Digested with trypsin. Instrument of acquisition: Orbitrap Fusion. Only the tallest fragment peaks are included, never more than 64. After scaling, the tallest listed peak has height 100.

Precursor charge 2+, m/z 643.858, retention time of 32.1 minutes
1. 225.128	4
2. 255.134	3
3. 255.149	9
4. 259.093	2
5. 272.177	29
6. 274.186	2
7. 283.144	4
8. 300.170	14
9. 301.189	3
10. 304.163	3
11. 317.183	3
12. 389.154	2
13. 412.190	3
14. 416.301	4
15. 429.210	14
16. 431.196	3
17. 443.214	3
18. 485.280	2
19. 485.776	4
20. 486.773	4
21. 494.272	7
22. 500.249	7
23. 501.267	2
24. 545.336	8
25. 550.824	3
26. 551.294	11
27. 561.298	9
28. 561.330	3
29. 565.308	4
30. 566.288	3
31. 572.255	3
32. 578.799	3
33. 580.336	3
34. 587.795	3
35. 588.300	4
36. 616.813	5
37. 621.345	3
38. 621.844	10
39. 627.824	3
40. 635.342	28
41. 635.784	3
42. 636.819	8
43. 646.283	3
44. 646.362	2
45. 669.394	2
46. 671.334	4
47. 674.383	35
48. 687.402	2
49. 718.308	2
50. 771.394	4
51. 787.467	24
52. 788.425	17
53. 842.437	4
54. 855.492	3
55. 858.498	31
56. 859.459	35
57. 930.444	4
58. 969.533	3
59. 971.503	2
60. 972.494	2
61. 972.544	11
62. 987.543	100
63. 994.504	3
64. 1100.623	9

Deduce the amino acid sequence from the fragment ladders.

Precursor neutral mass is 1285.701 Da (m/z 643.858, charge state 2+).

y ladder, starting at 19.018 for water plus a proton, read from the C-terminus:
y? 416.301: +397.283 = an open gap
y? 545.336: +129.035 = E
y? 674.383: +129.047 = E
y? 787.467: +113.084 = L/I
y? 858.498: +71.031 = A
y? 987.543: +129.045 = E
y? 1100.623: +113.080 = L/I
Gap between the last y ion and the whole peptide (MH+): 186.09 = W

b-ion ladder, read starting at the N-terminus, from a single proton (1.007):
b2 300.170: +299.163 = a gap that fits L/I + W (order open)
b3 429.210: +129.040 = E
b4 500.249: +71.039 = A

Result: WLEALEE(397.283 Da), incomplete where a mass is shown. I and L are not distinguished.

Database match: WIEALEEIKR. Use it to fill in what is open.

The gap of 397.283 is IKR, calculated 397.280.
Whole peptide: calculated 1285.703 Da, measured 1285.701.

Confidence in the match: 99%
Marked peaks: y3 416.301, y4 545.336, y5 674.383, y6 787.467, y7 858.498, y8 987.543, y8 2+ 494.272, y9 1100.623, y9 2+ 550.824, b2 300.170, b3 429.210, b4 500.249, y8-H2O 969.533, y8-H2O 2+ 485.280, a2 272.177, precursor-NH3 2+ 635.342, EE internal 259.093, EALE internal 443.214